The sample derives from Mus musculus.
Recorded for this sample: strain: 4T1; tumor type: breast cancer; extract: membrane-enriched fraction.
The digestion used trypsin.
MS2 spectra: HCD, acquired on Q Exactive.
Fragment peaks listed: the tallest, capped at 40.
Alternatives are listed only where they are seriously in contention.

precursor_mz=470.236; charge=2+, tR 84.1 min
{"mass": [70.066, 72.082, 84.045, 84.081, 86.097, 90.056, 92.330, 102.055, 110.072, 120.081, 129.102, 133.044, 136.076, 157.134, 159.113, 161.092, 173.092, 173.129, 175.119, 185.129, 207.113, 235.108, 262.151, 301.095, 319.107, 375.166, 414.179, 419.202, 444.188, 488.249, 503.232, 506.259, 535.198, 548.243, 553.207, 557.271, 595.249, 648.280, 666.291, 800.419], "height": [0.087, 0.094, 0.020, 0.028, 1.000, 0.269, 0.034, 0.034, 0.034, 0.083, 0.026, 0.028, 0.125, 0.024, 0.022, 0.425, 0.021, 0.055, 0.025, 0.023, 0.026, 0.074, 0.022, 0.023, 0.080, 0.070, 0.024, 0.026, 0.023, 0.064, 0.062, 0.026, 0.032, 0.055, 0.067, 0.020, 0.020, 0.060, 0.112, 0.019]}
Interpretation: TYIQC(+57.02)IAA
Confidence: 0.98
Close rivals: n/a
Chemical formula: C41H66N10O13S
Calculated mass: 938.4532 Da
Explained intensity: 65%
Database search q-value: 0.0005
Source protein: Cullin-associated NEDD8-dissociated protein 1 (Cand1, Q6ZQ38)
Residues: 233-240
Protein's organism: Mus musculus
Precursor neutral mass: 938.457 Da
What each peak is: 84.045 Imm-Q-NH3, 86.097 Imm-L/I, 90.056 y_1, 133.044 Imm-C(cam), 136.076 Imm-Y, 157.134 internal IA-CO, 161.092 y_2, 185.129 internal IA, 488.249 b_4-H2O, 506.259 b_4, 648.280 b_5-H2O, 666.291 b_5